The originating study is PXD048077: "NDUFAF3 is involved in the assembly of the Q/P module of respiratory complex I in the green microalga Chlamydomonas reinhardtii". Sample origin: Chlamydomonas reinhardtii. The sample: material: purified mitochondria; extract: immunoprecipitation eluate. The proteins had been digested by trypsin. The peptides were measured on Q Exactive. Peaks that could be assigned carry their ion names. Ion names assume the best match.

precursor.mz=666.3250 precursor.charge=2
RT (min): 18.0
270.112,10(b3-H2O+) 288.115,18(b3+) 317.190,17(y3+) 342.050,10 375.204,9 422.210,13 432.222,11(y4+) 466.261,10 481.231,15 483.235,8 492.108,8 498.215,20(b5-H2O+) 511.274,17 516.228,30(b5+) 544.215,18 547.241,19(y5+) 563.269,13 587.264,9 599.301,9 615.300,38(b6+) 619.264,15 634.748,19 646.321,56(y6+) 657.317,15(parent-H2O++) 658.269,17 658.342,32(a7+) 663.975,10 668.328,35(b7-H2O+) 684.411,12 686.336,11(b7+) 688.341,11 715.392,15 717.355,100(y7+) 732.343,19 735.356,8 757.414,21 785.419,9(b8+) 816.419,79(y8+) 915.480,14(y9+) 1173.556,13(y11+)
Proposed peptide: ASEEVVAVDN[Deamidated]AAR, probability 0.98
Modifications: deamidation on N10 | Formula: C54H90N16O23 | Calculated mass: 1330.6365 Da | Mass error: -0.8 ppm | Bonds covered: 9 of 12 | Protein match: alanine--glyoxylate transaminase (CHLRE_06g294650v5, A8JFJ2) | Protein's organism: Chlamydomonas reinhardtii | Neutral mass: 1330.635 Da | Stretches of unproven order: A1-S2, A11-R13